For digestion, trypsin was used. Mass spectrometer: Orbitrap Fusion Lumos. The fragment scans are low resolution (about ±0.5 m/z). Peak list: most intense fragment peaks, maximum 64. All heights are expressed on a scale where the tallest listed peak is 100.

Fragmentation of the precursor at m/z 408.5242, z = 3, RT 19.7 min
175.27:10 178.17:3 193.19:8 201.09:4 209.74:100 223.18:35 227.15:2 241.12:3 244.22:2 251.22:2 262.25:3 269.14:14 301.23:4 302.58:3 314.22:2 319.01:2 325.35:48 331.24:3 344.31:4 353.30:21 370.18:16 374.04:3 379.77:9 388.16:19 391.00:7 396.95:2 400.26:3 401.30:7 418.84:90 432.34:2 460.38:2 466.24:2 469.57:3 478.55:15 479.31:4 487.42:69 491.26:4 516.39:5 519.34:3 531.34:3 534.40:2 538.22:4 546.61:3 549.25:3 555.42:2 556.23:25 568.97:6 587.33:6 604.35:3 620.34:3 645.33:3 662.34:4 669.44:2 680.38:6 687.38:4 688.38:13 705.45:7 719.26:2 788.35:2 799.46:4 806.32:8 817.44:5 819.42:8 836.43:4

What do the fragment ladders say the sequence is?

Neutral mass 1222.551 Da (precursor m/z 408.5242, 3+).

With water plus a proton (19.018) as the starting point, the y ladder from the C-terminus reads:
y1 175.27: +156.25 = R
y2 331.24: +155.97 = R
y ion 604.35: +273.11 = tentatively C(+57.02) + L/I, or S + W, order unknown
y ion 705.45: +101.10 = T
y ion 836.43: +130.98 = M
Gap between the last y ion and the whole peptide (MH+): 387.13 = a gap that this step does not resolve

The b series goes from the N-terminus, and its starting value is a proton (1.007):
b2 251.22: +250.21 = tentatively H + L/I, or S + Y, order unknown
b3 388.16: +136.94 = H
b4 519.34: +131.18 = M
b5 620.34: +101.00 = T
b ion 806.32: +185.98 = tentatively W, or A + D, or E + G, or S + V, order unknown
What is left from the last b ion to MH+ less water: 399.23 = a gap that this step does not resolve

Joining the ladders at b 806.32 and y 331.24: 87.01 = S

Together the steps give [250.21]HMT[185.98]SRR, with each open stretch written as its mass.

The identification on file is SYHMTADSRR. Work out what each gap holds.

- SY: calculated 250.095, observed 250.21
- AD: calculated 186.064, observed 185.98
Peptide mass: 1222.551 Da (calculated).

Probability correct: 99%
Fragment annotation: 175.27: y_1, 331.24: y_2, 209.74: y_3^2, 604.35: y_5, 705.45: y_6, 353.30: y_6^2, 836.43: y_7, 418.84: y_7^2, 487.42: y_8^2, 325.35: y_8^3, 379.77: y_9^3, 251.22: b_2, 388.16: b_3, 519.34: b_4, 620.34: b_5, 806.32: b_7, 688.38: y_6-17, 819.42: y_7-17, 478.55: y_8-18^2, 370.18: b_3-18, 223.18: a_2